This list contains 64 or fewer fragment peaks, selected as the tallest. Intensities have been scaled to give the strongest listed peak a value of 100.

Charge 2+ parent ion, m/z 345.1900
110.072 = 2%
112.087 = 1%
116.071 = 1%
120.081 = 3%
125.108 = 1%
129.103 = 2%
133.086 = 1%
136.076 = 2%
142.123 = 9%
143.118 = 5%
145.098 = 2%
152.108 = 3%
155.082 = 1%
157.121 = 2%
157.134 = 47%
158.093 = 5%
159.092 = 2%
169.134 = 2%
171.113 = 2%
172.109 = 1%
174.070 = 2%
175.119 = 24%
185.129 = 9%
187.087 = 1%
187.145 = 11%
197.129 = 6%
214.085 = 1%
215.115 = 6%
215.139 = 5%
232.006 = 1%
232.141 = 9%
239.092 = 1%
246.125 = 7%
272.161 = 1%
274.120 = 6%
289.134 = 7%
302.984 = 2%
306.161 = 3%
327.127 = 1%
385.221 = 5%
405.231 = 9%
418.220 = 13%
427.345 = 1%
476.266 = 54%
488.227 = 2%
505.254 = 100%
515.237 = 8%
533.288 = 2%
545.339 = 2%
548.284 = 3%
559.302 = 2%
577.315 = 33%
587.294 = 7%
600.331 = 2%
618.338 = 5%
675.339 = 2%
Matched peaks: {"175.119": "y1+", "232.141": "y2+", "418.220": "y3+", "505.254": "y4+", "618.338": "y5+", "185.129": "b2+", "272.161": "b3+", "158.093": "y1-NH3+", "215.115": "y2-NH3+", "488.227": "y4-NH3+", "600.331": "y5-H2O+", "157.134": "a2+", "246.125": "int SW-CO", "274.120": "int SW", "112.087": "R-NH3 immonium", "159.092": "W immonium"}
Potential peptides:
  ALSWGR, probability 90%
Modified residues: none; Elemental formula: C31H48N10O8; Calculated mass: 688.3657 Da; Bond coverage: 5 of 5; Protein: Amine oxidase [copper-containing] 2 (AOC2, O75106); Protein's organism: Homo sapiens; Order taken from the database: none

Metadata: Organism: Homo sapiens. Digested with trypsin. Frag. method: HCD.